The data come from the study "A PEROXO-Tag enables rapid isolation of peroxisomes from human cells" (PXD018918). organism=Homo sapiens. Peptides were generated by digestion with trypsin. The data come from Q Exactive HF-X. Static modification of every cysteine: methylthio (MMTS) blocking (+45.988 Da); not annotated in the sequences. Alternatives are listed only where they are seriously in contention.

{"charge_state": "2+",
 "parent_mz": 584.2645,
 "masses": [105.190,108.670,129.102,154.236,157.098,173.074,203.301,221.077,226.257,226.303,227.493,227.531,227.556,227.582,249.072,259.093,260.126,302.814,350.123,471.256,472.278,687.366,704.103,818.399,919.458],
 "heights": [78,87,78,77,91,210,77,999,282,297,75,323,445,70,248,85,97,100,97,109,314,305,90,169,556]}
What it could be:
1. CVTMNTPVEK | high
Modifications: only the fixed ones
Chemical formula: C47H82N12O16S3
Calculated monoisotopic mass: 1166.5134 Da
Precursor mass error: +0.9 ppm
Protein: Leucine-rich PPR motif-containing protein, mitochondrial (LRPPRC, P42704)
Position in protein: 380-389
Precursor neutral mass: 1166.514 Da
Specificity: one end was not made by the enzyme
Order not fixed by the main ion series: C1-V2, N5-T6, P7-K10
Assigned peaks:
y1-H2O	129.10
a2	221.08
b2	249.07
b3	350.12
y4	472.28
y6	687.37
y7	818.40
y8	919.46